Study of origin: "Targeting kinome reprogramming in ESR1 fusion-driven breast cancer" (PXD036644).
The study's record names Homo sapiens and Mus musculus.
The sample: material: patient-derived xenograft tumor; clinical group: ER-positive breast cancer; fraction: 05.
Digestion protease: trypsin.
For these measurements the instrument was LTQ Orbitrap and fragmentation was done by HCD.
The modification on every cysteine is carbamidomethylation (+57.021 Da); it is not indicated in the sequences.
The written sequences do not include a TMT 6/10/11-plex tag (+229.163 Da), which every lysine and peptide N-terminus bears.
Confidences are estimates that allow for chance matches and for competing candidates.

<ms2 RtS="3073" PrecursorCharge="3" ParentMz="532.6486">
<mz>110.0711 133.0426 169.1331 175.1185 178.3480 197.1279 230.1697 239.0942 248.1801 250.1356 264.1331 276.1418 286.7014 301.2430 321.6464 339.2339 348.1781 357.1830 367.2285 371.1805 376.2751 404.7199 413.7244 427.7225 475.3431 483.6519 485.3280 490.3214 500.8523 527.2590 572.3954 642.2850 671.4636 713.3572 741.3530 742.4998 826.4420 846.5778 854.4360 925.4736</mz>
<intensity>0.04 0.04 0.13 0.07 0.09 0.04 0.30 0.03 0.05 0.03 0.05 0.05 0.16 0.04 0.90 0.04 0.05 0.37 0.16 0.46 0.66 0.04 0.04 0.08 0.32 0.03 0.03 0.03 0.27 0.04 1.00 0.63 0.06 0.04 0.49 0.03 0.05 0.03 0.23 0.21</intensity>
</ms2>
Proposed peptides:
* HCDVLAVPVK | 99%
PTMs: only the fixed ones | Molecular formula: C66[13C]8H124N16[15N]2O18S | Calculated mass: 1594.9271 Da | Error: -1.9 ppm | Matched intensity: 83% | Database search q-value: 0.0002 | Precursor neutral mass: 1594.924 Da
What each peak is: 376.2751 (y1), 475.3431 (y2), 572.3954 (y3), 286.7014 (y3²⁺), 671.4636 (y4), 742.4998 (y5), 367.2285 (b1), 527.2590 (b2), 264.1331 (b2²⁺), 642.2850 (b3), 321.6464 (b3²⁺), 741.3530 (b4), 371.1805 (b4²⁺), 854.4360 (b5), 427.7225 (b5²⁺), 925.4736 (b6), 339.2339 (a1), 713.3572 (a4), 826.4420 (a5), 169.1331 (int. VP-CO), 197.1279 (int. VP), 110.0711 (immonium H), 133.0426 (immonium C(cam)), 230.1697 (tag ion)